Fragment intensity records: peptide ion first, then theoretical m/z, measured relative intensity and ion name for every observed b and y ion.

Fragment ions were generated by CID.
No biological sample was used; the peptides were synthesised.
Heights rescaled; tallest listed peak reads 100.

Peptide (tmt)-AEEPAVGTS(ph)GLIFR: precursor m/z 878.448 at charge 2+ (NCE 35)
301.207	13 (b1)
322.187	11 (y2)
430.250	50 (b2)
435.271	21 (y3)
437.215	3 (y7++)
465.726	2 (y8++)
515.260	8 (y9++)
548.355	7 (y4)
550.779	7 (y10++)
559.292	100 (b3)
599.305	6 (y11++)
605.377	81 (y5)
656.345	20 (b4)
663.826	11 (y12++)
727.382	40 (b5)
728.348	21 (y13++)
772.375	35 (y6)
826.451	85 (b6)
883.472	19 (b7)
930.444	33 (y8)
984.520	17 (b8)
1029.513	17 (y9)
1100.550	31 (y10)
1151.518	7 (b9)
1197.603	48 (y11)
1208.540	8 (b10)
1321.624	15 (b11)
1326.645	5 (y12)
1434.708	10 (b12)
1455.688	2 (y13)
1581.776	20 (b13)

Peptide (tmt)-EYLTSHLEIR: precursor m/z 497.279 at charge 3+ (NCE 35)
175.119	11 (y1)
288.203	72 (y2)
334.198	33 (y5++)
359.213	10 (b1)
377.714	20 (y6++)
417.246	40 (y3)
428.238	11 (y7++)
480.753	48 (b6++)
484.780	4 (y8++)
522.276	23 (b2)
530.330	78 (y4)
537.295	20 (b7++)
566.311	6 (y9++)
601.816	100 (b8++)
635.360	28 (b3)
658.358	11 (b9++)
667.389	38 (y5)
736.408	27 (b4)
754.421	18 (y6)
823.440	34 (b5)
855.468	5 (y7)
960.499	2 (b6)

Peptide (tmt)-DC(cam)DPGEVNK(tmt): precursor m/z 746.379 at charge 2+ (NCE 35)
345.197	5 (b1)
376.276	3 (y1)
490.319	4 (y2)
505.228	3 (b2)
589.387	8 (y3)
620.255	100 (b3)
717.307	1 (b4)
718.430	3 (y4)
775.451	1 (y5)
872.504	99 (y6)
903.372	5 (b6)
987.531	1 (y7)
1002.440	2 (b7)
1116.483	2 (b8)
1147.562	4 (y8)

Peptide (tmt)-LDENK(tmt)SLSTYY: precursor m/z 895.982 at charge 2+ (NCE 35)
343.254	7 (b1)
345.145	2 (y2)
458.281	33 (b2)
529.816	12 (b5++)
573.332	18 (b6++)
587.324	11 (b3)
602.824	2 (y8++)
629.874	24 (b7++)
673.390	31 (b8++)
701.367	13 (b4)
723.914	59 (b9++)
724.859	3 (y10++)
733.340	3 (y6)
805.445	100 (b10++)
1058.625	6 (b5)
1090.598	4 (y7)
1145.657	3 (b6)
1204.641	14 (y8)
1258.741	4 (b7)
1333.684	23 (y9)
1345.773	3 (b8)
1446.820	2 (b9)
1448.711	9 (y10)

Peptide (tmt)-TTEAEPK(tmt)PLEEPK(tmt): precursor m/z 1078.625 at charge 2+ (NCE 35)
331.218	3 (b1)
376.276	8 (y1)
432.266	4 (b2)
473.328	82 (y2)
561.308	30 (b3)
602.371	17 (y3)
608.353	3 (b7++)
632.345	32 (b4)
649.908	2 (y7++)
656.879	1 (b8++)
698.434	73 (y8++)
713.421	6 (b9++)
731.414	7 (y4)
761.388	97 (b5)
762.956	8 (y9++)
777.943	18 (b10++)
798.474	13 (y10++)
842.464	13 (b11++)
844.498	4 (y5)
858.441	3 (b6)
862.995	4 (y11++)
890.990	4 (b12++)
913.519	7 (y12++)
941.551	100 (y6)
1215.698	61 (b7)
1298.808	6 (y7)
1395.861	96 (y8)
1425.835	10 (b9)
1524.904	9 (y9)
1554.878	28 (b10)
1595.941	13 (y10)
1683.921	57 (b11)
1724.984	3 (y11)
1826.031	5 (y12)

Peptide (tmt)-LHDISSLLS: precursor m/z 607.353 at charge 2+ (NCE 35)
219.134	2 (y2)
354.716	4 (b4++)
398.232	9 (b5++)
441.748	17 (b6++)
480.313	2 (b2)
498.290	78 (b7++)
506.282	2 (y5)
554.832	100 (b8++)
595.340	2 (b3)
708.424	6 (b4)
795.456	4 (b5)
882.488	4 (b6)
995.572	10 (b7)

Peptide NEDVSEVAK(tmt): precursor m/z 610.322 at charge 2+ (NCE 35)
244.093	9 (b2)
359.120	20 (b3)
376.276	52 (y1)
431.266	1 (y6++)
447.313	100 (y2)
458.188	27 (b4)
488.779	2 (y7++)
545.220	13 (b5)
546.381	45 (y3)
553.301	3 (y8++)
674.263	18 (b6)
675.424	17 (y4)
762.456	67 (y5)
773.331	49 (b7)
844.368	23 (b8)
861.524	11 (y6)
976.551	11 (y7)

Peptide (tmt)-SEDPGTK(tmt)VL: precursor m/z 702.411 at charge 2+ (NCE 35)
317.202	5 (b1)
446.245	6 (b2)
544.313	1 (y8++)
561.272	100 (b3)
587.329	11 (b7++)
588.428	4 (y3)
636.864	23 (b8++)
658.325	3 (b4)
689.476	2 (y4)
746.497	1 (y5)
816.394	1 (b6)
843.550	94 (y6)
958.577	4 (y7)
1087.620	4 (y8)
1173.652	1 (b7)

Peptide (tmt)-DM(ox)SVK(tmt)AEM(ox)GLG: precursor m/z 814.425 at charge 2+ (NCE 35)
345.197	29 (b1)
393.180	2 (y4)
492.233	5 (b2)
518.299	16 (b5++)
522.223	10 (y5)
553.818	16 (b6++)
579.265	3 (b3)
618.339	51 (b7++)
642.331	1 (y10++)
678.333	10 (b4)
691.857	33 (b8++)
720.367	21 (b9++)
776.909	100 (b10++)
950.518	14 (y7)
1035.591	7 (b5)
1049.586	5 (y8)
1106.628	6 (b6)
1136.618	8 (y9)
1235.671	7 (b7)
1283.654	16 (y10)

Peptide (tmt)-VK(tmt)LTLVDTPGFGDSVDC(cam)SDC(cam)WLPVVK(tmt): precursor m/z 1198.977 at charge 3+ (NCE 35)
343.752	1 (b2++)
376.276	9 (y1)
450.818	2 (b4++)
475.344	7 (y2)
507.360	3 (b5++)
556.894	2 (b6++)
574.413	2 (y3)
614.407	28 (b7++)
623.347	1 (y8++)
664.931	7 (b8++)
671.465	62 (y4)
686.497	2 (b2)
713.458	2 (b9++)
741.968	3 (b10++)
784.549	17 (y5)
799.581	5 (b3)
804.392	3 (y11++)
815.503	5 (b11++)
844.013	3 (b12++)
897.442	3 (y13++)
900.628	4 (b4)
901.527	16 (b13++)
945.043	3 (b14++)
954.955	2 (y14++)
970.629	9 (y6)
983.466	2 (y15++)
994.577	10 (b15++)
1013.712	7 (b5)
1052.091	23 (b16++)
1085.511	3 (y17++)
1112.781	12 (b6)
1130.659	14 (y7)
1132.106	10 (b17++)
1134.037	21 (y18++)
1175.622	11 (b18++)
1184.561	5 (y19++)
1227.808	26 (b7)
1233.135	21 (b19++)
1242.075	2 (y20++)
1245.686	8 (y8)
1291.609	1 (y21++)
1313.151	7 (b20++)
1328.855	22 (b8)
1332.718	5 (y9)
1348.151	1 (y22++)
1398.675	6 (y23++)
1406.190	12 (b21++)
1425.908	3 (b9)
1455.217	4 (y24++)
1462.732	100 (b22++)
1482.930	3 (b10)
1492.749	10 (y10)
1511.259	5 (b23++)
1560.793	15 (b24++)
1607.776	13 (y11)
1610.327	12 (b25++)
1629.998	4 (b11)
1687.019	2 (b12)
1706.844	2 (y12)
1793.876	11 (y13)
1802.046	4 (b13)
1908.903	1 (y14)
1965.925	4 (y15)
1988.147	2 (b15)

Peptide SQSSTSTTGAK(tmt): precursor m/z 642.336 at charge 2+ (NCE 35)
216.098	10 (b2)
303.130	3 (b3)
353.718	3 (y5++)
376.276	43 (y1)
390.162	2 (b4)
397.234	1 (y6++)
447.313	30 (y2)
491.210	12 (b5)
504.334	100 (y3)
534.790	29 (y9++)
578.242	10 (b6)
598.820	12 (y10++)
605.382	65 (y4)
679.289	4 (b7)
706.430	39 (y5)
780.337	23 (b8)
793.462	46 (y6)
837.358	11 (b9)
894.509	11 (y7)
908.396	21 (b10)
981.541	13 (y8)
1068.573	22 (y9)